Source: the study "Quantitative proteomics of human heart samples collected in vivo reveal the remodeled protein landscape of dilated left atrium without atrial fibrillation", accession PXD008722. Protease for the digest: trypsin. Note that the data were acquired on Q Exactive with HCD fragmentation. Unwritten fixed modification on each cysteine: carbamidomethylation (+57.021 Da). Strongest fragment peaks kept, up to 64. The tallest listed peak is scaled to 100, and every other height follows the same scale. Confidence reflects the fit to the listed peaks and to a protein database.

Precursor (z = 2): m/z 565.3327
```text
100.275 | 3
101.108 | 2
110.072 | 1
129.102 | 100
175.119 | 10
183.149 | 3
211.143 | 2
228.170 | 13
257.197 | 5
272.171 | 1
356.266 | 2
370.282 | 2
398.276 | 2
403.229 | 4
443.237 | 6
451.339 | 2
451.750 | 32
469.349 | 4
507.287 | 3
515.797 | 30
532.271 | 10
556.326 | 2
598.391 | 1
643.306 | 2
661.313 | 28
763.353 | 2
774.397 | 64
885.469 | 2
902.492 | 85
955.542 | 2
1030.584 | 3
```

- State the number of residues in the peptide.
  9 residues.

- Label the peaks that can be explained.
  101.108 -> K immonium, 175.119 -> y1, 211.143 -> b2-NH3, 228.170 -> b2, 257.197 -> int(KK), 356.266 -> b3, 370.282 -> int(KKL), 403.229 -> y3, 443.237 -> y7-NH3++, 451.339 -> b4-H2O, 451.750 -> y7++, 469.349 -> b4, 507.287 -> y8-NH3++, 515.797 -> y8++, 532.271 -> y4, 556.326 -> parent-H2O++, 598.391 -> b5, 643.306 -> y5-H2O, 661.313 -> y5, 774.397 -> y6, 885.469 -> y7-NH3, 902.492 -> y7, 955.542 -> b8, 1030.584 -> y8

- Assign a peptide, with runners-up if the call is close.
  VKKLEEVER (0.99)

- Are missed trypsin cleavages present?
  2 missed, following K2 and K3.

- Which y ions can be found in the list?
  y1, y3, y4, y5, y6, y7 and y8.